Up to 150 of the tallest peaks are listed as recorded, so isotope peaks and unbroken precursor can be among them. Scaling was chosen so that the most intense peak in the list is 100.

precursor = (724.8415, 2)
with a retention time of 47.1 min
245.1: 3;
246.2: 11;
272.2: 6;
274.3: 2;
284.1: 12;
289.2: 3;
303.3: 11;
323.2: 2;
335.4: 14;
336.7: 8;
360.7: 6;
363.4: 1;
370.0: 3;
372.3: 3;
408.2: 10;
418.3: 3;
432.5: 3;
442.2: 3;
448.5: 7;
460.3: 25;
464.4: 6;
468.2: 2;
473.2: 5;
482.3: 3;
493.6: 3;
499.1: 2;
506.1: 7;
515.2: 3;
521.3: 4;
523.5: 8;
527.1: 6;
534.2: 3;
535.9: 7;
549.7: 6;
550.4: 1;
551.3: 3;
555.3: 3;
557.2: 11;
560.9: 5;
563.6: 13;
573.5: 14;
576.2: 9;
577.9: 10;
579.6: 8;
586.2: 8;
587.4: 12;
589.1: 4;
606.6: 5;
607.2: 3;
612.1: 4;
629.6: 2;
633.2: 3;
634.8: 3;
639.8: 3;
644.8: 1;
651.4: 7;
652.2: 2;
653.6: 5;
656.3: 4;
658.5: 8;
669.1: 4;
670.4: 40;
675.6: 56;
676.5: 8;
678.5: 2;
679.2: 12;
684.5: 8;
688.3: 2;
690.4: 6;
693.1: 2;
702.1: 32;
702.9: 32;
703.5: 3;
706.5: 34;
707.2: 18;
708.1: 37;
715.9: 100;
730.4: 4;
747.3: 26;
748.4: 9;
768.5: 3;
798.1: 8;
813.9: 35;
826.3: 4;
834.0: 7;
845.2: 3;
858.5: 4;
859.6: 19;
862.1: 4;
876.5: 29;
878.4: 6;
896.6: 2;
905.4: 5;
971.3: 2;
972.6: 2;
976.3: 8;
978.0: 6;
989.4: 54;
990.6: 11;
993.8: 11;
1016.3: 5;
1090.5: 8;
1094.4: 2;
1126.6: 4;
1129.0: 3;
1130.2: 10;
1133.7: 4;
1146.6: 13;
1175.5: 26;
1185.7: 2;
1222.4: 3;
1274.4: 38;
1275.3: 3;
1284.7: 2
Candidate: C(cam)LWLEC(cam)NGIQR (very strong)
Mods: carbamidomethylation on C1 and carbamidomethylation on C6; Calculated mass: 1447.6700 Da; Precursor mass error: -1.1 ppm; Share of listed intensity explained: 39%; Cleavages seen: 8 of 10; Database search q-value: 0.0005; Measured neutral mass: 1447.668 Da; Order not shown by the fragments: C1-L2, G8-I9
Fragment annotation: a2 (246.2), y2 (303.3), b3-18 (442.2), b3 (460.3), y4 (473.2), b4-18 (555.3), b4 (573.5), y5 (587.4), b5 (702.1), precursor-18^2+ (715.9), y6 (747.3), y6 M+1 (748.4), y7-18 (858.5), y7 (876.5), b7 (976.3), y8 (989.4), y8 M+1 (990.6), b8-17 (1016.3), b9 (1146.6), y9 (1175.5), b10 (1274.4), b10 M+1 (1275.3)

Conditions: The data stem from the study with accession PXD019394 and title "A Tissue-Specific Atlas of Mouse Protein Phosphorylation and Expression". Organism of origin: Mus musculus. Experimental condition: run type: fraction series; material: testis; extract: phosphopeptides, SCX-IMAC enrichment; fraction: 8. Proteins were proteolysed with trypsin. Spectra were recorded on LTQ Orbitrap using CID fragmentation. The fragment scans are low resolution (about ±0.5 m/z).